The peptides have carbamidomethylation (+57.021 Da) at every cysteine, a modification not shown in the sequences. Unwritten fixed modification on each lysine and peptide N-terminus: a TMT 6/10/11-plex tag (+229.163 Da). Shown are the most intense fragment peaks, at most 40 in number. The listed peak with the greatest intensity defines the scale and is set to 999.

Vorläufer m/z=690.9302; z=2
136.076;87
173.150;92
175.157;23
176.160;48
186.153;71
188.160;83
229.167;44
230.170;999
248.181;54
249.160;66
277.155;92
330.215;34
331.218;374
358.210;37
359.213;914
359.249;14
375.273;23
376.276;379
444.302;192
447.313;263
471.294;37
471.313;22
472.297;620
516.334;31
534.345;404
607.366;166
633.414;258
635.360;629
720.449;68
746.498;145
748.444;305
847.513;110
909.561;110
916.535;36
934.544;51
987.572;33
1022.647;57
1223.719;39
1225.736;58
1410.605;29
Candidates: {"ELYIVSAK": 0.99}
Formula: C59[13C]8H111N11[15N]2O17 | Calculated mass: 1379.8430 Da | Error: +2.1 ppm | Share of listed intensity explained: 90% | Backbone bonds with an ion: 7 of 7 | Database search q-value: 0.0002 | Source protein: HMG box domain-containing protein (EMIHUDRAFT_252069, R1FEL1) | Taxon: Emiliania huxleyi
Interpreted peaks:
| m/z | ion |
|---|---|
| 376.276 | y1+ |
| 447.313 | y2+ |
| 534.345 | y3+ |
| 633.414 | y4+ |
| 746.498 | y5+ |
| 909.561 | y6+ |
| 1022.647 | y7+ |
| 359.213 | b1+ |
| 472.297 | b2+ |
| 635.360 | b3+ |
| 748.444 | b4+ |
| 847.513 | b5+ |
| 934.544 | b6+ |
| 359.249 | y1-NH3+ |
| 516.334 | y3-H2O+ |
| 916.535 | b6-H2O+ |
| 987.572 | b7-H2O+ |
| 331.218 | a1+ |
| 444.302 | a2+ |
| 607.366 | a3+ |
| 720.449 | a4+ |
| 249.160 | internal-LY-CO |
| 277.155 | internal-LY |
| 136.076 | imm. Y |
| 230.170 | cleaved tag |

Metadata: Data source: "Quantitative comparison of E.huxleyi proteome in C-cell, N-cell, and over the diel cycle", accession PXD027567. The origin of the sample is Emiliania huxleyi. Quantitative TMT proteomics of whole-cell Emiliania huxleyi proteome over a 24 hour light/dark cycle, and comparing calcifying C-cells with non-calcifying N-cells. The design samples time points across the diel cycle. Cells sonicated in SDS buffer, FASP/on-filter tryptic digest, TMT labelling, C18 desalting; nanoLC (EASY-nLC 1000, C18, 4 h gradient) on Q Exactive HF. Protease for the digest: trypsin. Instrument: Q Exactive HF (fragmentation by HCD).